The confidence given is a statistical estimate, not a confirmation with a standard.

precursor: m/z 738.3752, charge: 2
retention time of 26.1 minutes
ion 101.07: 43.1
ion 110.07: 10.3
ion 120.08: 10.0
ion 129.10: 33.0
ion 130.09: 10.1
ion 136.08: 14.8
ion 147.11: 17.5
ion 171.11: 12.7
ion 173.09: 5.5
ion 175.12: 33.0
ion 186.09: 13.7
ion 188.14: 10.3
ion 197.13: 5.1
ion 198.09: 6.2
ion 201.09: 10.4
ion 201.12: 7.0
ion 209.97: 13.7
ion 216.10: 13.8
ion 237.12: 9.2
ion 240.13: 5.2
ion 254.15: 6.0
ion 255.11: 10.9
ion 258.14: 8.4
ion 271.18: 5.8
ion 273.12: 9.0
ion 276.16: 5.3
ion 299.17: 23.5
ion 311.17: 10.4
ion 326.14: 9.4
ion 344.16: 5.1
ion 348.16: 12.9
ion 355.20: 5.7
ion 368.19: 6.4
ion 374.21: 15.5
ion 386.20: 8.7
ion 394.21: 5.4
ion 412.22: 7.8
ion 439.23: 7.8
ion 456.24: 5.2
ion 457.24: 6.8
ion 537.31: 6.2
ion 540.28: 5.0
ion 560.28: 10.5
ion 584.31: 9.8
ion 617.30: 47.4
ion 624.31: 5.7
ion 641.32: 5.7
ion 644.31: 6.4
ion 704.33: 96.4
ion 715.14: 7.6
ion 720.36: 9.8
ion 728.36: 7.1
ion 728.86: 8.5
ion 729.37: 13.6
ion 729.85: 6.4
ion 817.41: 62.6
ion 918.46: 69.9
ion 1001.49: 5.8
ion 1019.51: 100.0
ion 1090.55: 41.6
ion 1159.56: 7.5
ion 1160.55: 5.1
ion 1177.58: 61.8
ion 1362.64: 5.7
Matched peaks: {"175.12": "y1", "374.21": "y3", "560.28": "y5", "617.30": "y6", "704.33": "y7", "817.41": "y8", "918.46": "y9", "1019.51": "y10", "1090.55": "y11", "1177.58": "y12", "171.11": "b2", "299.17": "b3", "386.20": "b4", "457.24": "b5", "344.16": "y7-NH3 2+", "1001.49": "y10-H2O", "1159.56": "y12-H2O", "1160.55": "y12-NH3", "644.31": "y13-H2O 2+", "368.19": "b4-H2O", "439.23": "b5-H2O", "540.28": "b6-H2O", "641.32": "b7-H2O", "271.18": "a3", "729.37": "prec-H2O 2+", "173.09": "internal-AT", "186.09": "internal-GQ", "198.09": "internal-QS-H2O", "201.09": "internal-EA", "201.12": "internal-LS", "216.10": "internal-QS", "240.13": "internal-LSG-H2O", "255.11": "internal-GQS-H2O", "258.14": "internal-LSG", "273.12": "internal-GQS", "101.07": "immonium Q"}
Top candidate: LGQSATTLSGGEAQR (confidence 99%)
PTMs: none; Elemental formula: C59H102N20O24; Monoisotopic mass: 1474.7376 Da; Explained intensity: 75%; Order taken from the database: L1-G2, G11-E12, A13-Q14

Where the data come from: Cleaved with trypsin. Acquisition was done on Q Exactive HF.